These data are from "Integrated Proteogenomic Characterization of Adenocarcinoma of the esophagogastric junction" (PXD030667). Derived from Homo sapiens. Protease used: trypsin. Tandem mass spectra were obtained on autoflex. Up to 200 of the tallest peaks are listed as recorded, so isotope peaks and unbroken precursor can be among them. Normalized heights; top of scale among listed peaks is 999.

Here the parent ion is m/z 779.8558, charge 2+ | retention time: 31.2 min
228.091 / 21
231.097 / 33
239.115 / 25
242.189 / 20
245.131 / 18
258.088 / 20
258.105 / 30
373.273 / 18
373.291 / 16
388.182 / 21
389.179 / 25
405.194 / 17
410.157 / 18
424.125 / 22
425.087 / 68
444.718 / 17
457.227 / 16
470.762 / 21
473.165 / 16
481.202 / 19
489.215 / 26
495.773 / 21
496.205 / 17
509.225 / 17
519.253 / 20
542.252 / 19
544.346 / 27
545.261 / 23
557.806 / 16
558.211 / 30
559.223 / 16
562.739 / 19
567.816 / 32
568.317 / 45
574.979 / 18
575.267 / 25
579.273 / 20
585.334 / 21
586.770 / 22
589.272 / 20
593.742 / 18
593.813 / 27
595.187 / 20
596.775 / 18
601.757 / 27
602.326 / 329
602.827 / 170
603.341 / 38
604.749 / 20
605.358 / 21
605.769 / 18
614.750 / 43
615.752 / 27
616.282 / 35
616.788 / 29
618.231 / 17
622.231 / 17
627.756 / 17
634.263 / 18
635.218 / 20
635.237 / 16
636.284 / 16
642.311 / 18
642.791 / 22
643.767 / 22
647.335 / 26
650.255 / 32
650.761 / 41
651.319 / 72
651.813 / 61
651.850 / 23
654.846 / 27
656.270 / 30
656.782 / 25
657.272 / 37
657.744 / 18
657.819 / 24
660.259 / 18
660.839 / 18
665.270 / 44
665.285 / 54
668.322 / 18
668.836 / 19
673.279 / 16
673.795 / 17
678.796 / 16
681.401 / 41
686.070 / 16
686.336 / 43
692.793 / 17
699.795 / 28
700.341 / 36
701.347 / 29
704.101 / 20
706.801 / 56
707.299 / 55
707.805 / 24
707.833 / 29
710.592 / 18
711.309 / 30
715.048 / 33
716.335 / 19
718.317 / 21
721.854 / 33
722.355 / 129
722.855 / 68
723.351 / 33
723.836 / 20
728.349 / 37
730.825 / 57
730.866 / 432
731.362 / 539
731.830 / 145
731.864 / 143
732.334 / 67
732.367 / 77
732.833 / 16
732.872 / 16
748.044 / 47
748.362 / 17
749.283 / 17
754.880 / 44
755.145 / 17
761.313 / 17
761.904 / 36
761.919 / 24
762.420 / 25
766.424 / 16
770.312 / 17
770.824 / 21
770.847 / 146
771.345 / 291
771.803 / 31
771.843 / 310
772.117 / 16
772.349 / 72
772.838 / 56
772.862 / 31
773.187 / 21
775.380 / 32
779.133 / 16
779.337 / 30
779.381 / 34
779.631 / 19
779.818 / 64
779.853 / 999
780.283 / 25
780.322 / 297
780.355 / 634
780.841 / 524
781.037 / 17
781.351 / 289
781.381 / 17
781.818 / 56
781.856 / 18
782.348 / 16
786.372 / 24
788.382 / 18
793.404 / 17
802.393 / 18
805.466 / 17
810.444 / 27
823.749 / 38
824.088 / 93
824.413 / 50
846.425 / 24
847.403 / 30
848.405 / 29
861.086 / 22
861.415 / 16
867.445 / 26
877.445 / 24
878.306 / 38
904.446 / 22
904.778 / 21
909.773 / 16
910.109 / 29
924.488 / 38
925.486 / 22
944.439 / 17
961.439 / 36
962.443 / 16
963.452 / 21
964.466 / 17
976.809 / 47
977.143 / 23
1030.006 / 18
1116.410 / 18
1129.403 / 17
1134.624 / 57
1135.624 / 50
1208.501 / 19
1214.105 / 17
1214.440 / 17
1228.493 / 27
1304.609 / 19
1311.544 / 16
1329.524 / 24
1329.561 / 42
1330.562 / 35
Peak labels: y5 = 544.35; y6 = 681.40; y7 = 810.44; y8 = 924.49; y10 = 1134.62; y10^2 = 567.82; y11^2 = 651.32; b2 = 258.09; b3 = 425.09; b5 = 635.22; b7 = 878.31; b9 = 1129.40; b11^2 = 650.26; b12^2 = 706.80; y11-98^2 = 602.33; y11-18^2 = 642.31; y11-17^2 = 642.79; b12-98^2 = 657.82; parent-98^2 = 730.87; parent-18^2 = 770.85; parent-17^2 = 771.35; parent^2 = 779.85; y11-98^2 iso1 = 602.83; b11^2 iso1 = 650.76; b12^2 iso1 = 707.30; b12^2 iso2 = 707.81; parent-98^2 iso1 = 731.36; parent-98^2 iso2 = 731.86; parent-98^2 iso3 = 732.37; parent-17^2 iso1 = 771.84; parent-17^2 iso2 = 772.35; parent^2 iso1 = 780.36; y8 iso1 = 925.49; y10 iso1 = 1135.62
Possible sequences: {"C(+57.02)PS(+79.97)PINEHNGLIK": "99%"}
Modifications: carbamidomethylation on C1 and phosphorylation on S3 | Elemental formula: C63H104N19O23PS | Calculated monoisotopic mass: 1557.7011 Da | Error: -2.6 ppm | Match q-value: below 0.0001 | Observed mass: 1557.697 Da | Order not fixed by the main ion series: C1-P2, P4-I5, G10-L11